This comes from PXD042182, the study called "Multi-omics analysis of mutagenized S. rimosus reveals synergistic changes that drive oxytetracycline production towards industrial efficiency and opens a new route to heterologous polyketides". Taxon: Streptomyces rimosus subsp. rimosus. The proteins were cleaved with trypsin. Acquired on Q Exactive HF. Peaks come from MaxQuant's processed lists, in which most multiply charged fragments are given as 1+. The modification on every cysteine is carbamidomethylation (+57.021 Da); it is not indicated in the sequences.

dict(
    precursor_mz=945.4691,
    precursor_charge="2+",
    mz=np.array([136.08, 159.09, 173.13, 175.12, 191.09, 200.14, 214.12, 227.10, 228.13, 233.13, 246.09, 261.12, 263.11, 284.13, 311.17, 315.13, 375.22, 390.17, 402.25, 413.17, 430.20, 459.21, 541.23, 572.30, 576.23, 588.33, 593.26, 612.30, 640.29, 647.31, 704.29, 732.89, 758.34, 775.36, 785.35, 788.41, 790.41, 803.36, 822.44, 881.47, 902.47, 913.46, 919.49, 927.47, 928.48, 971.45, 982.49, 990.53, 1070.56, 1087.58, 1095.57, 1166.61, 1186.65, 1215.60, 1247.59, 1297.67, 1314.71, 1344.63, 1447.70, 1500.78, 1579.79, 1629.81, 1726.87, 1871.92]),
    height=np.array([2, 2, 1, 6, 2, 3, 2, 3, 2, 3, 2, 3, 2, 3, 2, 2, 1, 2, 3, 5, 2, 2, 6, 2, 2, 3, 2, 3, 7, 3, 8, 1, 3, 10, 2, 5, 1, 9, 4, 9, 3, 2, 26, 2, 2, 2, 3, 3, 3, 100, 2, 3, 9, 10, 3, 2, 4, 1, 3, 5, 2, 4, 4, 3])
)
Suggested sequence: YPEGEQVPAPPHWGGIR (prob. 0.99)
Mass error: +0.9 ppm
Backbone bonds with an ion: 12 of 16
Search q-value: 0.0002
Assignments:
| m/z | ion |
|---|---|
| 136.08 | Imm-Y |
| 159.09 | Imm-W |
| 175.12 | y1 |
| 200.14 | int QV-28 |
| 227.10 | int PE |
| 228.13 | int QV |
| 233.13 | a2 |
| 261.12 | b2 |
| 284.13 | int PEG |
| 315.13 | int GEQ |
| 390.17 | b3 |
| 402.25 | y4 |
| 413.17 | int PEGE |
| 541.23 | int PEGEQ |
| 576.23 | b5 |
| 588.33 | y5 |
| 640.29 | int PEGEQV |
| 704.29 | b6 |
| 775.36 | a7 |
| 785.35 | b7-18 |
| 803.36 | b7 |
| 822.44 | y7 |
| 902.47 | y8-17 |
| 919.49 | y8 |
| 971.45 | b9 |
| 990.53 | y9 |
| 1070.56 | y10-17 |
| 1087.58 | y10 |
| 1186.65 | y11 |
| 1314.71 | y12 |
| 1500.78 | y14 |
| 1629.81 | y15 |
| 1726.87 | y16 |